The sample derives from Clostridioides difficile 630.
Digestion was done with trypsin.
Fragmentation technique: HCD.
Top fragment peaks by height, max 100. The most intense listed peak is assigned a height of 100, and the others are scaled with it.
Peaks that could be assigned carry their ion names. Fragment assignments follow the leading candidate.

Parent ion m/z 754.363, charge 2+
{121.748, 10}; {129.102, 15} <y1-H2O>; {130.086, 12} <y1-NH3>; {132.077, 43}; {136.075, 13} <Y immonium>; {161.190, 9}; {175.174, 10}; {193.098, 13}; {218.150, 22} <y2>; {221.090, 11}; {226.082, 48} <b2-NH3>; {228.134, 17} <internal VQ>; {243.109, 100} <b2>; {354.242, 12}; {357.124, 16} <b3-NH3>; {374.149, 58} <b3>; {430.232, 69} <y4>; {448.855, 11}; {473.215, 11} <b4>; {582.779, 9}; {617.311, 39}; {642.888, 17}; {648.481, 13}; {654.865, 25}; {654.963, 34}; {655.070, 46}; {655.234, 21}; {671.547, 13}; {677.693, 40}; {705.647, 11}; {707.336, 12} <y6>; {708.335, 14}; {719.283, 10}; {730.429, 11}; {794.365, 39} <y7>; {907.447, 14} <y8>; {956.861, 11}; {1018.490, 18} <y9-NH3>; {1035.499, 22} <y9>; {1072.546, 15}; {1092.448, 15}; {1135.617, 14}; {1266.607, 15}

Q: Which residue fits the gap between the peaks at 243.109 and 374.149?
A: Measured gap 131.040 versus residue mass 131.040: a match to methionine (M).

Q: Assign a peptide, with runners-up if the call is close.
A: NQMVQISYNPDAK
Confidence in the match: 99%

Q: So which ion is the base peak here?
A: m/z 243.109 is identified as b2, representing the first 2 residues (NQ), charge 1+.

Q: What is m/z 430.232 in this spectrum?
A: The peak at m/z 430.232 is assigned to y4, which represents the last 4 residues (PDAK), charge 1+.

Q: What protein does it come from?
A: Membrane protein (CD630_13770, Q18BP9), residues 131 to 143.

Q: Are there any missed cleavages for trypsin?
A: There are none.